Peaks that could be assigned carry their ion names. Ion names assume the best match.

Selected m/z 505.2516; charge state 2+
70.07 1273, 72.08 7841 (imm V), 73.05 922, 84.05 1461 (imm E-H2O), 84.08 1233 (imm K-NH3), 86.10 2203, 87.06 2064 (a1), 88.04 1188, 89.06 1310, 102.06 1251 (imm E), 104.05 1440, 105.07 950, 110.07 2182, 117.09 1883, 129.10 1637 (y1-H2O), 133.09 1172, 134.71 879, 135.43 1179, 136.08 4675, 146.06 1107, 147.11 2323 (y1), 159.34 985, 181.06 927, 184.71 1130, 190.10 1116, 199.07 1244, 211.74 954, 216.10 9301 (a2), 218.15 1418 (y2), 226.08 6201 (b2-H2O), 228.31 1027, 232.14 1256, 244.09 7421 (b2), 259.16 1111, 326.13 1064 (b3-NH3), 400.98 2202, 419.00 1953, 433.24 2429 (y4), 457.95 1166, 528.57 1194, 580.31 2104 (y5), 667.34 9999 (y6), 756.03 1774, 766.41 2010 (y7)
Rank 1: NEVSFSQAK
Est. probability: 99%
Not ruled out: n/a
Modified residues: none
Theoretical neutral mass: 1008.4876 Da
Precursor mass error: +1.0 ppm
Bond coverage: 6 of 8
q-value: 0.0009
Neutral mass: 1008.489 Da
Order not shown by the fragments: N1-E2, S6-Q7

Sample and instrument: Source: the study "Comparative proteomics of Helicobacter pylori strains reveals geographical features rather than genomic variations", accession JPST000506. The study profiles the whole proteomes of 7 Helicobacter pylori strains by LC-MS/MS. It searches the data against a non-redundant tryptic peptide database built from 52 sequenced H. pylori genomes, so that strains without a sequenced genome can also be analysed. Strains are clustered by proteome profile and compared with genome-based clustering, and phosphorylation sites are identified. Experimental condition: organism: Helicobacter pylori. Digestion protease: trypsin.